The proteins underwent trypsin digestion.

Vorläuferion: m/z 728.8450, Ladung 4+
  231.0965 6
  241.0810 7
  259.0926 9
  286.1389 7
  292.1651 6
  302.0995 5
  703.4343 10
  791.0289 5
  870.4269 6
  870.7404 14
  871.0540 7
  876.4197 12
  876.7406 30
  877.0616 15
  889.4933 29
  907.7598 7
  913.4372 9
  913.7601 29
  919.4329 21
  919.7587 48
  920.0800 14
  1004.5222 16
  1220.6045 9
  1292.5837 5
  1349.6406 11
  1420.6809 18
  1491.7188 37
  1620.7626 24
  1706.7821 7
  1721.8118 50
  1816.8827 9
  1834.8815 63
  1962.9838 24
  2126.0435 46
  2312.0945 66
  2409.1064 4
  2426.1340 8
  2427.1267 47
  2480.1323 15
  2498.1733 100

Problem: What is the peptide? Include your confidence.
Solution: GVEEADGEYKLTEAAETDDGERRPFK
Probability correct: 0.99

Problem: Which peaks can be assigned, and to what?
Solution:
703.4343: y5+
889.4933: y7+
1004.5222: y8+
1220.6045: y10+
1349.6406: y11+
1420.6809: y12+
1491.7188: y13+
1620.7626: y14+
1721.8118: y15+
1834.8815: y16+
1962.9838: y17+
2126.0435: y18+
2312.0945: y20+
2427.1267: y21+
2498.1733: y22+
876.4197: y23+++
919.4329: y24+++
286.1389: b3+
1292.5837: b12+
1816.8827: y16-H2O+
2409.1064: y21-H2O+
2480.1323: y22-H2O+
231.0965: TE internal
241.0810: EE-H2O internal
259.0926: EE internal
292.1651: YK internal
302.0995: DGE internal

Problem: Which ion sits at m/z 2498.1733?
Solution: m/z 2498.1733 represents y22+, namely the last 22 residues (ADGEYKLTEAAETDDGERRPFK), charge 1+.

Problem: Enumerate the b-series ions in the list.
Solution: b3 and b12.